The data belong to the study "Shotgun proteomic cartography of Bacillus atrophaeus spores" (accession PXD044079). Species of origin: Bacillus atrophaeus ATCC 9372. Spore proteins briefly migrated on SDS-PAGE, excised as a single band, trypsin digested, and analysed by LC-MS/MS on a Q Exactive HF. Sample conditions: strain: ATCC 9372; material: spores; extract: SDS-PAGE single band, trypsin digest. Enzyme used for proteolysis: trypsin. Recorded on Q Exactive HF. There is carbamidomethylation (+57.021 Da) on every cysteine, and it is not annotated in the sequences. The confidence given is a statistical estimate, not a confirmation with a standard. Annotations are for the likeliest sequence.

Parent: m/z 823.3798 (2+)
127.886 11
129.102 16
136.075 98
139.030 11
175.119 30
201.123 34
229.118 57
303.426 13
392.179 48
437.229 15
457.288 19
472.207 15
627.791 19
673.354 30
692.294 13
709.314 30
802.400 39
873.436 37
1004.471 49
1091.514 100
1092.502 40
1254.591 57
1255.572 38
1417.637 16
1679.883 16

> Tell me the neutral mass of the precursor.
1644.745 Da, found by subtracting 1.00728 from the m/z and multiplying the difference by 2.

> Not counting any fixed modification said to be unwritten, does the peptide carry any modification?
No modification to report.

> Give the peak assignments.
imm. Y 136.075, y1 175.119, a2 201.123, b2 229.118, b3 392.179, y8++ 437.229, y4 457.288, y11++ 627.791, y6 673.354, y12++ 709.314, y7 802.400, y8 873.436, y9 1004.471, y10 1091.514, y11 1254.591, y12 1417.637

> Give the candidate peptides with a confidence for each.
DLYYSMAESEGPKR
Confidence: very strong, 99%

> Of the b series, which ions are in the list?
b2 and b3.

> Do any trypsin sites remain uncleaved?
Missed sites: 1, after K13.

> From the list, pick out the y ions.
y1, y4, y6, y7, y8, y9, y10, y11 and y12.

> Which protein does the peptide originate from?
Protein DltD (BATR1942_17225, A0ABM5M2B4), residues 216 to 229.